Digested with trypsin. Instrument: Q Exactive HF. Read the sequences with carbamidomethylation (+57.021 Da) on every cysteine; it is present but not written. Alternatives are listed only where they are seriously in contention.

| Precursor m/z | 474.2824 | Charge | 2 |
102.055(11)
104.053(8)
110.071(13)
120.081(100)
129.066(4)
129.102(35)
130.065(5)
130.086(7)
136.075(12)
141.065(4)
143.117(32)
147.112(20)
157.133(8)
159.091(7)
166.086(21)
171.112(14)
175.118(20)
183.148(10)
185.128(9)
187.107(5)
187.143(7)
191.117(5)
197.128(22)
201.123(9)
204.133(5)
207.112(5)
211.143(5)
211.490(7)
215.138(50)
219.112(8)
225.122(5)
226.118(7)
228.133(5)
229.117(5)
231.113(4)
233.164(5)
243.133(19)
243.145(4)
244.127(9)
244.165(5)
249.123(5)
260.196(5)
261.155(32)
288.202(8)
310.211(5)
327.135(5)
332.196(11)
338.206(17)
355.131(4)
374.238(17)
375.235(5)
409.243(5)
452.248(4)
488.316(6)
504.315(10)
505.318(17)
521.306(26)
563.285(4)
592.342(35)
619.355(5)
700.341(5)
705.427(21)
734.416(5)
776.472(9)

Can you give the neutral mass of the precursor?
946.550 Da, obtained as 2 × (m/z − 1.00728).

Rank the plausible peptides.
ELLAFLNK
Estimated confidence: very high

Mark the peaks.
102.055 is a1; 120.081 is imm. F; 129.102 is y1-H2O; 130.086 is y1-NH3; 147.112 is y1; 157.133 is int. LA-CO; 185.128 is int. LA; 191.117 is int. AF-CO; 215.138 is a2; 219.112 is int. AF; 225.122 is b2-H2O; 228.133 is int. LN; 243.133 is b2; 243.145 is y2-H2O; 244.127 is y2-NH3; 261.155 is y2; 332.196 is int. LAF; 338.206 is b3-H2O; 374.238 is y3; 409.243 is b4-H2O; 521.306 is y4; 592.342 is y5; 705.427 is y6

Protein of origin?
AP-1 complex subunit gamma (LOC116289305, A0A6P8HHK9, Actinia tenebrosa), residues 384 to 391.

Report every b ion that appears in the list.
b2.

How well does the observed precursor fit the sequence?
The calculated m/z is 474.2817, so the error is +1.6 ppm.